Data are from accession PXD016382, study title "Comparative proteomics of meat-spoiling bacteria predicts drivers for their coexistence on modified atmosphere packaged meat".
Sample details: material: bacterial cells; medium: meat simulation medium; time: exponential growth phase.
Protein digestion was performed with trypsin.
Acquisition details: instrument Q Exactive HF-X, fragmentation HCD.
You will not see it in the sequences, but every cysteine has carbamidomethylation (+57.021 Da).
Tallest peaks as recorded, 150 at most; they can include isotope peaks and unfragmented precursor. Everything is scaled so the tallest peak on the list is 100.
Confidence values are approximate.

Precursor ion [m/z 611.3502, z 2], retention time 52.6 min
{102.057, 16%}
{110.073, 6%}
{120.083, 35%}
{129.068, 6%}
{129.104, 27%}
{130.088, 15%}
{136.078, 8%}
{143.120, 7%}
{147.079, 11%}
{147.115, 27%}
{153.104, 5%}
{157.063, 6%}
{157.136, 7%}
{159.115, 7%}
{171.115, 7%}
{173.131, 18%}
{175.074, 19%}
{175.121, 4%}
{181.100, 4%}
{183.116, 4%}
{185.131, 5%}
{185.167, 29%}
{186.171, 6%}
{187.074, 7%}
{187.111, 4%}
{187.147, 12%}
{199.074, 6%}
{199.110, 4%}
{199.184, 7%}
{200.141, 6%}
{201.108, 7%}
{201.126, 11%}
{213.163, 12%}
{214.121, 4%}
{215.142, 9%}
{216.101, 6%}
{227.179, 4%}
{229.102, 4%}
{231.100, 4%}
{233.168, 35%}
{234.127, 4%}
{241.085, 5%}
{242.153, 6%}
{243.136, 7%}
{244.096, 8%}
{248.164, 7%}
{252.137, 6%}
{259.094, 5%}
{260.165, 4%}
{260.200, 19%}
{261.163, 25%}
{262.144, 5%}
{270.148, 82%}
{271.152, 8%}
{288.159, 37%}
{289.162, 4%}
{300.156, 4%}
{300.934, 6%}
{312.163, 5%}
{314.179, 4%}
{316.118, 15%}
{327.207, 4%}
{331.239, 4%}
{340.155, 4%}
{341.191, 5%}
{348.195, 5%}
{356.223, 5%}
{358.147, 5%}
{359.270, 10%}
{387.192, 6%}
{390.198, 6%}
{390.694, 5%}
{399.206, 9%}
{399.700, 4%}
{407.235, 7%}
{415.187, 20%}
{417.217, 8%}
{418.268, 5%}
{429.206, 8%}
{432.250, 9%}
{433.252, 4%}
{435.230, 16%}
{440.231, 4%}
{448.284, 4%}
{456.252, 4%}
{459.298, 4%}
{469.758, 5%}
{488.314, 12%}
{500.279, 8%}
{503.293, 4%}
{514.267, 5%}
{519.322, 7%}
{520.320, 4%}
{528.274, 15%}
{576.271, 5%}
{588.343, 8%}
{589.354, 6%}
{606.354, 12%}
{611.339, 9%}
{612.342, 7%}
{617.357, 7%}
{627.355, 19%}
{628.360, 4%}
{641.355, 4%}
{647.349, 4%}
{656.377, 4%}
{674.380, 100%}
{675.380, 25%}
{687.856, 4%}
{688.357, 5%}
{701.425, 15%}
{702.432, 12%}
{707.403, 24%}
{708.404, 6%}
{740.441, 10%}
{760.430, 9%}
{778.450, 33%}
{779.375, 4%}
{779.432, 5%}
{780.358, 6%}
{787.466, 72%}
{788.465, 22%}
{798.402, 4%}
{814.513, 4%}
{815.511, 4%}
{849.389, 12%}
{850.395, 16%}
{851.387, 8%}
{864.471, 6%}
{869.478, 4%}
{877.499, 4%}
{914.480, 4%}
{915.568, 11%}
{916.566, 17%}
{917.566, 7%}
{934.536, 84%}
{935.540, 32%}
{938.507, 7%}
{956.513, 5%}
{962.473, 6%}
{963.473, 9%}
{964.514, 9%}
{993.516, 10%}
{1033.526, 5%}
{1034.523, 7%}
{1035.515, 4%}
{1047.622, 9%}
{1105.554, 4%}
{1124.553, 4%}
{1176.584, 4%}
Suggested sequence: SSIFLGEEVIK
Probability: 99%
Theoretical neutral mass: 1220.6653 Da; Matched intensity: 57%; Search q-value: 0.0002; Organism: Carnobacterium maltaromaticum; Residues whose order the peaks leave open: none
Annotated peaks: 674.380 is y6 | 934.536 is y8 | 270.148 is b3-H2O | 787.466 is y7 | 288.159 is b3 | 233.168 is internal-IF-CO | 120.083 is Imm-F | 935.540 is y8+i | 185.167 is internal-VI-CO | 129.104 is y1-H2O | 147.115 is y1 | 261.163 is internal-IF | 675.380 is y6+i | 788.465 is y7+i | 415.187 is internal-GEEV | 260.200 is y2 | 175.074 is b2 | 173.131 is internal-SI-CO | 102.057 is Imm-E | 435.230 is b4 | 316.118 is internal-GEE | 130.088 is y1-NH3 | 488.314 is y4 | 213.163 is internal-VI | 147.079 is a2 | 201.126 is internal-SI | 359.270 is y3 | 1047.622 is y9 | 271.152 is b3-H2O+i | 417.217 is b4-H2O | 429.206 is internal-LGEE | 407.235 is a4 | 617.357 is y5 | 143.120 is internal-LG-CO | 171.115 is internal-LG | 187.074 is internal-GE | 186.171 is internal-VI-CO+i | 157.063 is b2-H2O | 241.085 is internal-EE-H2O | 348.195 is internal-SIF | 259.094 is internal-EE | 289.162 is b3+i | 231.100 is internal-EE-CO | 260.165 is a3 | 183.116 is internal-SI-H2O
Likely interfering peptide: ANKAELIESVATSTGLTK (3+, m/z 611.68): 248.164 is y2 | 418.268 is y4 | 514.267 is b5 | 519.322 is y5 | 606.354 is y6 | 627.355 is b6 | 707.403 is y7 | 740.441 is b7 | 869.478 is b8 | 956.513 is b9